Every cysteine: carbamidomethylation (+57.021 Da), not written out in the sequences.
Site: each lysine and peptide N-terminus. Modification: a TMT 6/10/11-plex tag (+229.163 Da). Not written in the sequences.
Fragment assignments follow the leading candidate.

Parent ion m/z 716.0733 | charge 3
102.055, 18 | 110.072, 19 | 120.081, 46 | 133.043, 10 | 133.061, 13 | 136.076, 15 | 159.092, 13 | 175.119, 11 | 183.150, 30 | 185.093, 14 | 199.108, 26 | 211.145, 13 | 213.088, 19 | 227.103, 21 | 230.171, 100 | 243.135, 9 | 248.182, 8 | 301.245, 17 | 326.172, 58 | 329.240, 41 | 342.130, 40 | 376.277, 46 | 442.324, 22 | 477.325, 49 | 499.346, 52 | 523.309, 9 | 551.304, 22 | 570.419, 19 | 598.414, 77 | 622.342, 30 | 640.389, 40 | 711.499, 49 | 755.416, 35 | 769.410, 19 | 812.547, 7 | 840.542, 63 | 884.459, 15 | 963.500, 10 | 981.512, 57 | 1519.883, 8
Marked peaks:
whole tag 230.171
b4+ 598.414
b6+ 840.542
int(PLD) 326.172
y6+ 981.512
b3+ 499.346
b5+ 711.499
y2+ 477.325
y1+ 376.277
b1+ 329.240
int(DPE) 342.130
y3+ 640.389
y4+ 755.416
int(PL-CO) 183.150
int(EP-CO) 199.108
b2+ 442.324
int(EP) 227.103
int(DP) 213.088
a4+ 570.419
immonium E 102.055
a1+ 301.245
y5+ 884.459
immonium Y 136.076
int(DP-CO) 185.093
int(PL) 211.145
y6-H2O+ 963.500
int(LE) 243.135
a6+ 812.547
Potential peptides:
* VIGVLEPLDPEDYTK (very high)
Modified residues: only the fixed ones
Formula: C93[13C]8H162N18[15N]2O30
Precursor error: +0.3 ppm
Matched intensity: 82%
Protein match: Elongation factor G, mitochondrial (GFM1, Q96RP9)
Organism: Homo sapiens
Precursor neutral mass: 2145.198 Da
Residues the ladder does not order: P7-D9

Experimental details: Species sampled: Homo sapiens. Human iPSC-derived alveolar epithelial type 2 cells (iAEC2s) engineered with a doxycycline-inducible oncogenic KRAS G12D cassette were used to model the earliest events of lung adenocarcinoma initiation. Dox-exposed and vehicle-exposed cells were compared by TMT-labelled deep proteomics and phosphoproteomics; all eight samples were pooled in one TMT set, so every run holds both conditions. Protein cleavage by trypsin. Instrument for these spectra: Q Exactive HF-X. These are deconvoluted peaks, so an ion of higher charge, the precursor included, can appear at its 1+ m/z.